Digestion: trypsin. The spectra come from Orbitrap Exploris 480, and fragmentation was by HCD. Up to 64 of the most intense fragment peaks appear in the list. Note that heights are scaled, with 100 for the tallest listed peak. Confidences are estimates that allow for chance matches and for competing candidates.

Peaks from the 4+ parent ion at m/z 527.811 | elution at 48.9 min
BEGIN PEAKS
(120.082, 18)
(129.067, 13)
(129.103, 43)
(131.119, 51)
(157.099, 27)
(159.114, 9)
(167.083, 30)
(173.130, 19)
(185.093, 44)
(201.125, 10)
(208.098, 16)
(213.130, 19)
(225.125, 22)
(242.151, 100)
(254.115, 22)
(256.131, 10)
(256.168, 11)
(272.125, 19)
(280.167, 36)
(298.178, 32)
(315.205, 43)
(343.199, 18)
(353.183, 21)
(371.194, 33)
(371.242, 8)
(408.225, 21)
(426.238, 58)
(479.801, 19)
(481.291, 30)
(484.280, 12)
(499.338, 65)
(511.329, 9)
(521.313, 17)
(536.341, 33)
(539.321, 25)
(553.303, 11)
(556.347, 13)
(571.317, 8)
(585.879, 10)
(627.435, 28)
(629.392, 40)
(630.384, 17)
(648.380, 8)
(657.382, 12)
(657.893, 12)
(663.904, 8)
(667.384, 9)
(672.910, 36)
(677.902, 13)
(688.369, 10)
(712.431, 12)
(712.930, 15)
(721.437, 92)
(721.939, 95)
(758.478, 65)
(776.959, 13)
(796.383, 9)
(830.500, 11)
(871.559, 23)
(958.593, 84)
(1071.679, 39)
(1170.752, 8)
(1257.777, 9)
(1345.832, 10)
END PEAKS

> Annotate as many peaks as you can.
m/z 499.338: y4+
m/z 627.435: y5+ +K
m/z 758.478: y6+ +M
m/z 871.559: y7+ +I
m/z 958.593: y8+ +S
m/z 479.801: y8++
m/z 1071.679: y9+ +I
m/z 536.341: y9++
m/z 1170.752: y10+ +V
m/z 585.879: y10++
m/z 1257.777: y11+ +S
m/z 629.392: y11++
m/z 672.910: y12++ +S
m/z 721.437: y13++ +P
m/z 481.291: y13+++
m/z 242.151: b2+ +LQ
m/z 426.238: b4+ +PS
m/z 539.321: b5+ +L
m/z 667.384: b6+ +Q
m/z 129.103: y1-H2O+
m/z 663.904: y12-H2O++
m/z 712.431: y13-H2O++
m/z 712.930: y13-NH3++
m/z 776.959: y14-NH3++
m/z 225.125: b2-NH3+
m/z 408.225: b4-H2O+
m/z 521.313: b5-H2O+
m/z 511.329: a5+
m/z 157.099: int PS-CO
m/z 167.083: int PS-H2O
m/z 173.130: int SL-CO
m/z 185.093: int PS
m/z 201.125: int SL
m/z 254.115: int PSS-H2O
m/z 272.125: int PSS
m/z 280.167: int PSL-H2O
m/z 298.178: int PSL
m/z 371.194: int PSSV
m/z 484.280: int PSSVI
m/z 571.317: int PSSVIS
m/z 721.939: y13++ 13C

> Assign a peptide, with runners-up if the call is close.
LQPSLQPSSVISIMKPVRK
Probability correct: 99%

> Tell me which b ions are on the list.
b2, b4, b5 and b6.

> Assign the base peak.
For m/z 242.151, the assignment is b2+: the first 2 residues (LQ), charge 1+.

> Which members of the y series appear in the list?
y4, y5, y6, y7, y8, y9, y10, y11, y12 and y13.